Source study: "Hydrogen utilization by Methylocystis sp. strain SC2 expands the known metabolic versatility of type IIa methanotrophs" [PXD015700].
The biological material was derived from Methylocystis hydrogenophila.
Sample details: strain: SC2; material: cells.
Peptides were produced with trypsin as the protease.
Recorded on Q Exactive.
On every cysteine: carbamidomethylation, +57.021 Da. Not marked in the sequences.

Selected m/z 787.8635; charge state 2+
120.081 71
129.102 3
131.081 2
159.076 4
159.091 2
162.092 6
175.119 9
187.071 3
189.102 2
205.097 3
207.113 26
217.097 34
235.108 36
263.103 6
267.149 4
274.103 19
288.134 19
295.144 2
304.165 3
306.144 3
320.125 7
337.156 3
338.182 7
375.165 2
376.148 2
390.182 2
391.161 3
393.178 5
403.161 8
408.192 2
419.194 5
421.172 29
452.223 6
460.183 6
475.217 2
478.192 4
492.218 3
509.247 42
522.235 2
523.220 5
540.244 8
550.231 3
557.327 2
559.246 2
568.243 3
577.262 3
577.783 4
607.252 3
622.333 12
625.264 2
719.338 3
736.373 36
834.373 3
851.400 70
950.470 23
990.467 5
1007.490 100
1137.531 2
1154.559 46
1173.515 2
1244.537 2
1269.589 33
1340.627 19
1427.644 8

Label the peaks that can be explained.
imm(F) = 120.081, internal-SA-CO = 131.081, internal-SA = 159.076, y1+ = 175.119, internal-AD = 187.071, internal-FG = 205.097, a2+ = 207.113, b2-H2O+ = 217.097, b2+ = 235.108, internal-DF = 263.103, internal-SAD = 274.103, b3-H2O+ = 288.134, internal-FGV = 304.165, b3+ = 306.144, internal-DFG = 320.125, y2+ = 338.182, internal-ADFG = 391.161, a4+ = 393.178, b4-H2O+ = 403.161, internal-DFGV = 419.194, b4+ = 421.172, y3+ = 452.223, y4-NH3+ = 492.218, y4+ = 509.247, a5+ = 540.244, b5-H2O+ = 550.231, b5+ = 568.243, y10++ = 577.783, b6-H2O+ = 607.252, y5+ = 622.333, b6+ = 625.264, y6+ = 736.373, y7-NH3+ = 834.373, y7+ = 851.400, y8+ = 950.470, y9-NH3+ = 990.467, y9+ = 1007.490, y10-NH3+ = 1137.531, y10+ = 1154.559, y11+ = 1269.589, y12+ = 1340.627, y13+ = 1427.644

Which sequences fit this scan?
FSADFGVDNIGNYR
Conf.: 99%

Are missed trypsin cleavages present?
Zero.